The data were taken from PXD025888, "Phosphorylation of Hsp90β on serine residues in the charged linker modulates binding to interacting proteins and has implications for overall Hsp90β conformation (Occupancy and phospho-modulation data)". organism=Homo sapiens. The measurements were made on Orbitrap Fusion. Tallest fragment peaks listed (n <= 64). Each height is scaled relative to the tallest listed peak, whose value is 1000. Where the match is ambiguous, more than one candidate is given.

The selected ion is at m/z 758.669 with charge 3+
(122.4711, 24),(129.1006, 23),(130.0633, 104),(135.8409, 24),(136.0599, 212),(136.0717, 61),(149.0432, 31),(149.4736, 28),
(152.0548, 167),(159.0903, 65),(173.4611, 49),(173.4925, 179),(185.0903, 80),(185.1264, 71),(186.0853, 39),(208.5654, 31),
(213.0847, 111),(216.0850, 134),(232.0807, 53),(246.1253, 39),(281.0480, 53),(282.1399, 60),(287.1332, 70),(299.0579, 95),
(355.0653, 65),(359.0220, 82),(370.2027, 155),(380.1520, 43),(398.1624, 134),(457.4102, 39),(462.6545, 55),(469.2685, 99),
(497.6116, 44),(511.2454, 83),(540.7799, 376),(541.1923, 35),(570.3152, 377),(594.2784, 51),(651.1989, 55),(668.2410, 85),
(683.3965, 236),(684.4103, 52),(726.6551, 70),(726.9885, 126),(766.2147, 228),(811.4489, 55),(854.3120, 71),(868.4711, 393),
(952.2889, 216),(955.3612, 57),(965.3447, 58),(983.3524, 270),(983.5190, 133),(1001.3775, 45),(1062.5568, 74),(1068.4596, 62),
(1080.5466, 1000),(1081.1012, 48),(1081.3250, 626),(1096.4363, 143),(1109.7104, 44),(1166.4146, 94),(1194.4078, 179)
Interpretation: R[Label:13C(6)15N(4)]DS[Phospho]SDDWEIPDGQITVGQR[Label:13C(6)15N(4)]
Probability correct: 0.55
Lower-ranked matches: R[Label:13C(6)15N(4)]DSS[Phospho]DDWEIPDGQITVGQR[Label:13C(6)15N(4)] [0.40]
Localization is not certain.
Marked peaks (best match): {"159.0903": "immonium W", "185.0903": "internal PD-CO", "185.1264": "y1", "186.0853": "internal GQ", "213.0847": "internal PD", "282.1399": "b2", "370.2027": "y3", "398.1624": "internal PDGQ", "469.2685": "y4", "511.2454": "internal PDGQI", "540.7799": "y10++", "570.3152": "y5", "651.1989": "b5", "668.2410": "b6-H3PO4", "683.3965": "y6", "684.4103": "y6 M+1", "766.2147": "b6", "811.4489": "y7", "854.3120": "b7-H3PO4", "868.4711": "y8", "952.2889": "b7", "983.3524": "b8-H3PO4", "983.5190": "y9", "1062.5568": "y10-H2O", "1080.5466": "y10", "1081.3250": "b8", "1096.4363": "b9-H3PO4", "1166.4146": "a9", "1194.4078": "b9"}